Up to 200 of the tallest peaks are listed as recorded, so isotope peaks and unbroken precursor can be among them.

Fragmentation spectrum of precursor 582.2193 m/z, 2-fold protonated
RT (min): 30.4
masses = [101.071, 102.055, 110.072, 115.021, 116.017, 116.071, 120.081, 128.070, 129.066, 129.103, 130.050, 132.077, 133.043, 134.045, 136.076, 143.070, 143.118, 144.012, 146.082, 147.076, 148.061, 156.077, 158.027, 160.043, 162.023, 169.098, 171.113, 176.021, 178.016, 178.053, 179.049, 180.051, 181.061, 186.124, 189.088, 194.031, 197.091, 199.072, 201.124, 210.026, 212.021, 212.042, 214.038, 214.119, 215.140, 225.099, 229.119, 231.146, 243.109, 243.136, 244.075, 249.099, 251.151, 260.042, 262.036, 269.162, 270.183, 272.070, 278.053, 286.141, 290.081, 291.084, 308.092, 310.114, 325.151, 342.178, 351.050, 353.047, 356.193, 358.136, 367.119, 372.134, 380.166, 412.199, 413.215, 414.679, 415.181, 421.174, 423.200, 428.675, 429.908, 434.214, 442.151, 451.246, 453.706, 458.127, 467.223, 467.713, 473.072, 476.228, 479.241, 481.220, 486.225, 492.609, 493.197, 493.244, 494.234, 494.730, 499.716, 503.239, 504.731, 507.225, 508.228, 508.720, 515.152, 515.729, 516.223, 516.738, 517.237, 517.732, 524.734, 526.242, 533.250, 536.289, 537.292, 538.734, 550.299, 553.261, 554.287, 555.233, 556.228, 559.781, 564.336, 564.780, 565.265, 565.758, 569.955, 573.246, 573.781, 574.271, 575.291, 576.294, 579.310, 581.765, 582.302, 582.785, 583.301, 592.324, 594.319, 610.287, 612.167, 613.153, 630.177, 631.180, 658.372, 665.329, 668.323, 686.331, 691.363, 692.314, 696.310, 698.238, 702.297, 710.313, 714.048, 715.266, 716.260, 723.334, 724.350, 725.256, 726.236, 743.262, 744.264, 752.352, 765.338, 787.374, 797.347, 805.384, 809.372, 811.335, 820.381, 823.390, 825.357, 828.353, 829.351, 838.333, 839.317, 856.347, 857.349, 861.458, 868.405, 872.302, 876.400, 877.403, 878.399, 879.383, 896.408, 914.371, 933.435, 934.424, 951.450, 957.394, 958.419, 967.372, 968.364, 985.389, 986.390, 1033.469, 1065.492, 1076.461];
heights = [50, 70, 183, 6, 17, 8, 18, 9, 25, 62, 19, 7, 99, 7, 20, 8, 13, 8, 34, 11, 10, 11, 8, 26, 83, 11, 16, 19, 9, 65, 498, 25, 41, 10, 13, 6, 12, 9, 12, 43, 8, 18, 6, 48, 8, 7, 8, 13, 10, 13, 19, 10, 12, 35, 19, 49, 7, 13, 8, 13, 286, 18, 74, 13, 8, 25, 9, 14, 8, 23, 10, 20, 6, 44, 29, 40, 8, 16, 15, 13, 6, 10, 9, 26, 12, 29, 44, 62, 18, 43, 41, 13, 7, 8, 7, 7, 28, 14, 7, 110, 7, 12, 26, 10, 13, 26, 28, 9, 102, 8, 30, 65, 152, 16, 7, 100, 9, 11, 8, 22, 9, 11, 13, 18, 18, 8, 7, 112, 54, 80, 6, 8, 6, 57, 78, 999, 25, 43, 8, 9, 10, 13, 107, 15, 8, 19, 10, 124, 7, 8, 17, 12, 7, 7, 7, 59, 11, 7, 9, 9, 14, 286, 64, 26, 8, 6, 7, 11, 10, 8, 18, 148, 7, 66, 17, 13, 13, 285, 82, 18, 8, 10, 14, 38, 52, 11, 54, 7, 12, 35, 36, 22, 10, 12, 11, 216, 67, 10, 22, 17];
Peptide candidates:
#1 C(cam)C(cam)HGDLLEC(cam)	firm, 99%
Modified residues: carbamidomethylation on C1, carbamidomethylation on C2 and carbamidomethylation on C9
Formula: C44H70N14O17S3
Monoisotopic mass: 1162.4206 Da
Cleavages seen: 6 of 8
Neutral mass: 1162.424 Da
Residues the ladder does not order: C1-H3
Ions assigned:
mz,ion
179.049,y1
308.092,y2
421.174,y3
458.127,b3
515.152,b4
630.177,b5
743.262,b6
372.134,b6++
856.347,b7
428.675,b7++
985.389,b8
493.197,b8++
290.081,y2-H2O
825.357,y7-H2O
612.167,b5-H2O
725.256,b6-H2O
838.333,b7-H2O
967.372,b8-H2O
133.043,a1
715.266,a6
828.353,a7
957.394,a8
286.141,internal-GDL
310.114,internal-HGD
423.200,internal-HGDL
102.055,imm. E
110.072,imm. H
134.045,a1 isotope
180.051,y1 isotope
291.084,y2-H2O isotope
631.180,b5 isotope
744.264,b6 isotope
829.351,a7 isotope
857.349,b7 isotope
986.390,b8 isotope

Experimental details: Species of origin: Homo sapiens. The sample: genotype: wild type. No digest: the peptides were measured without adding a protease. For these measurements the instrument was Orbitrap Exploris 480.